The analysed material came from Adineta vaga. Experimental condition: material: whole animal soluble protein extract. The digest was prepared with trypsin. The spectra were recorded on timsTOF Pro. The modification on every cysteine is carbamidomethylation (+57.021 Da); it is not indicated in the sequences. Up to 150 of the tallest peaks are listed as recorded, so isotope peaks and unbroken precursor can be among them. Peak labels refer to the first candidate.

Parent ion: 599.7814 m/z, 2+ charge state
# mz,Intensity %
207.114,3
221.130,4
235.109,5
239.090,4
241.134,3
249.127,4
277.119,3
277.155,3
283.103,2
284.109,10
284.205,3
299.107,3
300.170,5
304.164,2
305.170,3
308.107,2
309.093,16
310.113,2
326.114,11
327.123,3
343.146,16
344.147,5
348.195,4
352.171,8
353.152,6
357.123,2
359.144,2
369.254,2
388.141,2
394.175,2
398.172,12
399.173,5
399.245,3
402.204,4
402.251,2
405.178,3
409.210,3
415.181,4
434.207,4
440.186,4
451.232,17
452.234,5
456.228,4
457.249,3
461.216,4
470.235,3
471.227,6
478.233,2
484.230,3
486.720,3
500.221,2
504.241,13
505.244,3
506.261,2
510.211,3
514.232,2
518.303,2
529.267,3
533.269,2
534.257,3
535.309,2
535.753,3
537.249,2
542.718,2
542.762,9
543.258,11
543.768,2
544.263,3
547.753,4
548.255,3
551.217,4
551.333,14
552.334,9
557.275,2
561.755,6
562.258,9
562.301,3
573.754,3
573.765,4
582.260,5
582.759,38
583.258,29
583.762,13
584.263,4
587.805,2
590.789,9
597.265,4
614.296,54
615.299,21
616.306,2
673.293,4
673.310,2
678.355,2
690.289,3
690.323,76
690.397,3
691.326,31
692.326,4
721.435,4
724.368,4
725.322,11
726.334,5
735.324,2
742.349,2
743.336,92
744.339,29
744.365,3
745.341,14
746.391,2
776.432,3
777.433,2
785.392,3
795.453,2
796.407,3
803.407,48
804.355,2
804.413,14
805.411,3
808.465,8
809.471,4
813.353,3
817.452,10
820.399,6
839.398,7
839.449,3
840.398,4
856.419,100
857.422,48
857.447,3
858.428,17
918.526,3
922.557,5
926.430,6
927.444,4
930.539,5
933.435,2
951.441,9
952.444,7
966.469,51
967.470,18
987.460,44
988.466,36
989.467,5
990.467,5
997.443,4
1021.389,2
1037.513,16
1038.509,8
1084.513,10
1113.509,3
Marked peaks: [(304.164, "y2"), (326.114, "b3-NH3"), (343.146, "b3"), (344.147, "b3 isotope"), (434.207, "y3-NH3"), (451.232, "y3"), (452.234, "y3 isotope"), (456.228, "b4"), (471.227, "int. PMLE"), (542.762, "y8^2"), (597.265, "y4-NH3"), (614.296, "y4"), (615.299, "y4 isotope"), (616.306, "y4 2nd isotope"), (725.322, "y5-H2O"), (743.336, "y5"), (744.339, "y5 isotope"), (745.341, "y5 2nd isotope"), (839.398, "y6-NH3"), (840.398, "y6-NH3 isotope"), (856.419, "y6"), (857.422, "y6 isotope"), (858.428, "y6 2nd isotope"), (987.460, "y7"), (988.466, "y7 isotope"), (989.467, "y7 2nd isotope"), (990.467, "y7 3rd isotope"), (1084.513, "y8")]
Sequence: NPMLEYFER
Probability correct: 99%
Other possibilities: nothing close
Modified residues: none
Chemical formula: C54H79N13O16S
Calculated mass: 1197.5488 Da
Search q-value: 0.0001
Measured neutral mass: 1197.548 Da
Order taken from the database: E8-R9